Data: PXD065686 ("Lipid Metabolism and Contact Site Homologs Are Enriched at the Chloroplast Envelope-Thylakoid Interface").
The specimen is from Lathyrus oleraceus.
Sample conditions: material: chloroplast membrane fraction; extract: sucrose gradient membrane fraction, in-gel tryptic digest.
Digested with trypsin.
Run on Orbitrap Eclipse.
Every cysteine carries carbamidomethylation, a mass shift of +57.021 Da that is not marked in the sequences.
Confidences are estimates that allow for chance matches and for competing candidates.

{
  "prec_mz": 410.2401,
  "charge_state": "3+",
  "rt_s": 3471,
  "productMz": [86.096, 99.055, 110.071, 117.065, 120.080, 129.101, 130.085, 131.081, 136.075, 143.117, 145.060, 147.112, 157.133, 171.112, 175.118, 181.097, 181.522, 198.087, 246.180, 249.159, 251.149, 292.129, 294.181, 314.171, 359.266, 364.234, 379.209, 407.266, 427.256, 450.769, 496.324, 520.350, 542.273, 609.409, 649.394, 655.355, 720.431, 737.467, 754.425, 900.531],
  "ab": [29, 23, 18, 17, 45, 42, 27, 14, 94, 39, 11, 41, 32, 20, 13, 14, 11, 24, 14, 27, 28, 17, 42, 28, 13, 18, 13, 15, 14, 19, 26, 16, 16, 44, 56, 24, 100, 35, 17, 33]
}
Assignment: GSALYQLHLVK (almost certain, 99%)
PTMs: none | Formula: C57H93N15O15 | Monoisotopic mass: 1227.6976 Da | Mass error: +0.7 ppm | Protein's organism: Pisum sativum | Measured neutral mass: 1227.698 Da | Stretches of unproven order: G1-S2, A3-L4
Marked peaks:
* 136.075 = Y immonium
* 609.409 = y5
* 129.101 = y1-18
* 147.112 = y1
* 737.467 = y6
* 900.531 = y7
* 86.096 = L/I immonium
* 251.149 = int(LH)
* 130.085 = y1-17
* 496.324 = y4
* 198.087 = b3-18
* 450.769 = y7(2+)
* 364.234 = int(LHL)
* 110.071 = H immonium
* 117.065 = a2
* 292.129 = int(YQ)
* 542.273 = int(YQLH)
* 246.180 = y2
* 359.266 = y3
* 379.209 = int(QLH)
* 145.060 = b2
Probable co-eluting peptide: VAELLFK, charge 2, m/z 410.25; its peaks: b2 171.112, y2 294.181, y3 407.266, y4 520.350, y5 649.394, y6 720.431